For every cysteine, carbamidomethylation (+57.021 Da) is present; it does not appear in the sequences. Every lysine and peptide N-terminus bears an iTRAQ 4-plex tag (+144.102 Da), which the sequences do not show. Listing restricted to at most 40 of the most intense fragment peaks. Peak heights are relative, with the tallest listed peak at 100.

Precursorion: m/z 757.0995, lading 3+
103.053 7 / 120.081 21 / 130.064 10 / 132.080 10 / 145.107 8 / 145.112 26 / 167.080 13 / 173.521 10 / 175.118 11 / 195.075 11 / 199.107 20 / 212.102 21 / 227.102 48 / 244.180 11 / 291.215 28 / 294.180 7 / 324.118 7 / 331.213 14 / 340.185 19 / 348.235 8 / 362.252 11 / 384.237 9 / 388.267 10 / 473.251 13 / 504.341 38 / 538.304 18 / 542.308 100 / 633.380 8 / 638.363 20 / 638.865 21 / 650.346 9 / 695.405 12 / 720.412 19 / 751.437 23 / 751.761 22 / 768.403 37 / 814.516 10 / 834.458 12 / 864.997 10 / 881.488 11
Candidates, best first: {"VSPNPELLSLLQNSEGKR": "99%"}
PTMs: only the fixed ones
Theoretical neutral mass: 2268.2681 Da
Error: +3.8 ppm
Bonds covered: 12 of 17
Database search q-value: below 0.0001
Protein's organism: Homo sapiens
Precursor neutral mass: 2268.277 Da
Residues the ladder does not order: P3-N4, P5-E6, S9-L10, L11-Q12, G16-K17
Assigned peaks: 175.118 = y1, 199.107 = int(PE-CO), 212.102 = int(PN), 227.102 = int(PE), 244.180 = b1, 331.213 = b2, 340.185 = int(PEL), 473.251 = y7-NH3^2, 504.341 = y3, 538.304 = y8^2, 542.308 = b4, 633.380 = y4, 638.363 = y10^2, 638.865 = y10^2 iso1, 720.412 = y5, 751.437 = y12^2, 768.403 = b6, 834.458 = y6, 881.488 = b7

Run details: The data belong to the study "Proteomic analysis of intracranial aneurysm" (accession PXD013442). The material is from Homo sapiens. Pooled tissue disrupted in liquid nitrogen, lysed in 0.5% SDS/100 mM TEAB, BCA assay; serum pooled and depleted with MARS-14 column; iTRAQ labelling; LC-MS/MS on LTQ Orbitrap. Sample details: material: brain vessel tissue; groups in itraq mix: control and three intracranial aneurysm subgroups (pooled). Proteolysis: trypsin. Peptides were fragmented with HCD and the spectra were recorded on LTQ Orbitrap.